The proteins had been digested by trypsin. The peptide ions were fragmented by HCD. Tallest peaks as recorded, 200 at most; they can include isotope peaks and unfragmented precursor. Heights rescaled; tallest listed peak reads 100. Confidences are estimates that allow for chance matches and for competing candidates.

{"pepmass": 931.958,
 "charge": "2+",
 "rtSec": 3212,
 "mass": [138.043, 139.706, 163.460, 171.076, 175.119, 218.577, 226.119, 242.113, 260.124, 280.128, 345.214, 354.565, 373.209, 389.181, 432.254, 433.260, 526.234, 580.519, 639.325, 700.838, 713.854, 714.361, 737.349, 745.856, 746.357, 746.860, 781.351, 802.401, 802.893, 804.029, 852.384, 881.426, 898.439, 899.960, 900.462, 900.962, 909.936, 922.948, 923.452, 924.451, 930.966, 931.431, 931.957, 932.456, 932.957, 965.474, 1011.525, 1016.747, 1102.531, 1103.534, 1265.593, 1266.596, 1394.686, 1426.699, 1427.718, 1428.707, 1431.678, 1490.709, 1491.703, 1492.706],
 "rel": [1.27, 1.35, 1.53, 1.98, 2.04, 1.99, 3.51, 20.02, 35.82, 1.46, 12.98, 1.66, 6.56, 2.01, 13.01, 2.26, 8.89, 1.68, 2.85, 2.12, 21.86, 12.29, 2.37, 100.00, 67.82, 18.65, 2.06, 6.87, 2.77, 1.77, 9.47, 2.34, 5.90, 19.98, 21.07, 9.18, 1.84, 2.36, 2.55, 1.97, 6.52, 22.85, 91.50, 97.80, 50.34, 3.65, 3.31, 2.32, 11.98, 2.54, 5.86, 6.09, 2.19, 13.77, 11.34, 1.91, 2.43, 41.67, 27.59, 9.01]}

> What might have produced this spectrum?
TSAIPQYHLAM[+15.9949]SDGSIR
Estimated probability: 99%

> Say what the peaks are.
175.119: y1
432.254: y4
781.351: y7
852.384: y8
965.474: y9
1102.531: y10
1265.593: y11
1490.709: y13
745.856: y13^2
802.401: y14^2
881.426: y16^2
260.124: b3
373.209: b4
898.439: b8
1011.525: b9
1426.699: y13-CH4SO
713.854: y13-CH4SO^2
737.349: y13-NH3^2
171.076: b2-H2O
242.113: b3-H2O
345.214: a4
899.960: prec-CH4SO^2
922.948: prec-H2O^2
931.957: prec^2
226.119: int. PQ
389.181: int. PQY
639.325: int. PQYHL
433.260: y4 13C
714.361: y13-CH4SO^2 13C
746.357: y13^2 13C
746.860: y13^2 13C2
900.462: prec-CH4SO^2 13C
900.962: prec-CH4SO^2 13C2
923.452: prec-H2O^2 13C
932.456: prec^2 13C
932.957: prec^2 13C2
1103.534: y10 13C
1266.596: y11 13C
1491.703: y13 13C
1492.706: y13 13C2

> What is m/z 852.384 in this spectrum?
The ion y8 gives the peak at m/z 852.384; it corresponds to the last 8 residues (AMSDGSIR), charge 1+.

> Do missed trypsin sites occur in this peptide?
None present.